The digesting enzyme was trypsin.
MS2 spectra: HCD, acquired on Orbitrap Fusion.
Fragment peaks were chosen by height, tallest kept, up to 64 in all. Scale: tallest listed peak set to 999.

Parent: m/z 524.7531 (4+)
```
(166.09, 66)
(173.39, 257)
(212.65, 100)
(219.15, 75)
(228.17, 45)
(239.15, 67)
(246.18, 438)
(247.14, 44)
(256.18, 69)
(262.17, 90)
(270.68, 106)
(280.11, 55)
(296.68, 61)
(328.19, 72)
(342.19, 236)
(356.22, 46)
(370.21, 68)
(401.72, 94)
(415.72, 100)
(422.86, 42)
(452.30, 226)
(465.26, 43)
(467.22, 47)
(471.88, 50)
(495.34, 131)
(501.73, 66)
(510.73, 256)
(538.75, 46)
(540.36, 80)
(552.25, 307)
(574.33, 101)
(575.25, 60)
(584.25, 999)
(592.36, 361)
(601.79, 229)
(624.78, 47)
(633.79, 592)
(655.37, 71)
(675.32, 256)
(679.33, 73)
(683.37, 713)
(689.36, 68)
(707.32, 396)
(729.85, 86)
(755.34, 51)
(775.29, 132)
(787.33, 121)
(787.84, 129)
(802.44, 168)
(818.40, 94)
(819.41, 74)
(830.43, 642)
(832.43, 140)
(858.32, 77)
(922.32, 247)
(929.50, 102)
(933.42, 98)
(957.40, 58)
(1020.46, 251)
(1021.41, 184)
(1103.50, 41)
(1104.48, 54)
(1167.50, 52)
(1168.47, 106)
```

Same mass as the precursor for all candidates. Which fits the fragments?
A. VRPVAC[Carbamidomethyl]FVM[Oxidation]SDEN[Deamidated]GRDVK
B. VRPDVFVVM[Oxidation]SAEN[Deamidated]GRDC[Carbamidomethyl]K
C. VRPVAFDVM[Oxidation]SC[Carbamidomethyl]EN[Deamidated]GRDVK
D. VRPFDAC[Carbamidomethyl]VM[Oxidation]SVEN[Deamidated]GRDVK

Option A, VRPVAC[Carbamidomethyl]FVM[Oxidation]SDEN[Deamidated]GRDVK. Per candidate, the matched b and y ions number 24 for A, 1 for B, 8 for C and 5 for D.

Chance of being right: 98%
Fragment ions: 246.18: y2+; 574.33: y5+; 689.36: y6+; 818.40: y7+; 933.42: y8+; 467.22: y8++; 1020.46: y9+; 510.73: y9++; 1167.50: y10+; 584.25: y10++; 633.79: y11++; 422.86: y11+++; 707.32: y12++; 471.88: y12+++; 787.33: y13++; 256.18: b2+; 452.30: b4+; 262.17: b5++; 683.37: b6+; 342.19: b6++; 830.43: b7+; 415.72: b7++; 929.50: b8+; 465.26: b8++; 228.17: y2-H2O+; 501.73: y9-H2O++; 1103.50: y10-CH4SO+; 552.25: y10-CH4SO++; 575.25: y10-H2O++; 601.79: y11-CH4SO++; 624.78: y11-H2O++; 675.32: y12-CH4SO++; 239.15: b2-NH3+; 655.37: a6+; 802.44: a7+; 219.15: internal-FV-CO; 247.14: internal-FV; 787.84: y13++ isotope